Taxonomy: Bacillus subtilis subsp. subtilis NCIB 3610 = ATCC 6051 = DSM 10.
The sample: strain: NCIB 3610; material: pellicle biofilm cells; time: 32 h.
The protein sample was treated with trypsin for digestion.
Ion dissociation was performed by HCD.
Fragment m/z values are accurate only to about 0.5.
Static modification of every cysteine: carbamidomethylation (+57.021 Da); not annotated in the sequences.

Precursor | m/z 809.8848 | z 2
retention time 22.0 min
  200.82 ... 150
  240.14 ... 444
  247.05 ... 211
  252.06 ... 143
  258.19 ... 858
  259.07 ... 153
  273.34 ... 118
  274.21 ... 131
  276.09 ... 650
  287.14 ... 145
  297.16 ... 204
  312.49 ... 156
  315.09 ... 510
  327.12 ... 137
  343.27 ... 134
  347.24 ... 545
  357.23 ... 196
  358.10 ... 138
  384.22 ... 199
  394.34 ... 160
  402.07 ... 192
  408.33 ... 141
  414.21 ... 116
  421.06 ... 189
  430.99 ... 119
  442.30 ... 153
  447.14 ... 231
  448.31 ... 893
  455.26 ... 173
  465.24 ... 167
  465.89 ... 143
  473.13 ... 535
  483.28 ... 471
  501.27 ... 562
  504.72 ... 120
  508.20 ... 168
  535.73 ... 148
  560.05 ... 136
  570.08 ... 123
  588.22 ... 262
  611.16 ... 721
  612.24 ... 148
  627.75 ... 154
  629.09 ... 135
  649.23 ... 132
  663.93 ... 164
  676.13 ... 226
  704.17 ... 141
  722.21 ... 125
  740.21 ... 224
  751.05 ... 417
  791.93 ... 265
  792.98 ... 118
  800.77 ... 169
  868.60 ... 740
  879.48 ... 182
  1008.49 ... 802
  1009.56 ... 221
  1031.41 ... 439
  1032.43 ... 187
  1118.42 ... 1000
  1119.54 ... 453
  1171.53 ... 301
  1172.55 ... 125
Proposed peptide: KGESVSYGAEYTAEK (0.99)
Bond coverage: 10 of 14
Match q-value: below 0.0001
Precursor neutral mass: 1617.755 Da
Order not shown by the fragments: K1-E3, G8-A9, E14-K15
Matched peaks:
276.09	y2
287.14	a3
297.16	b3-H2O
315.09	b3
347.24	y3
384.22	b4-H2O
402.07	b4
448.31	y4
483.28	b5-H2O
501.27	b5
588.22	b6
611.16	y5
612.24	y5+i
722.21	y6-H2O
740.21	y6
800.77	parent-H2O²⁺
868.60	y8
879.48	b9
1008.49	b10
1009.56	b10+i
1031.41	y9
1032.43	y9+i
1118.42	y10
1119.54	y10+i
1171.53	b11
1172.55	b11+i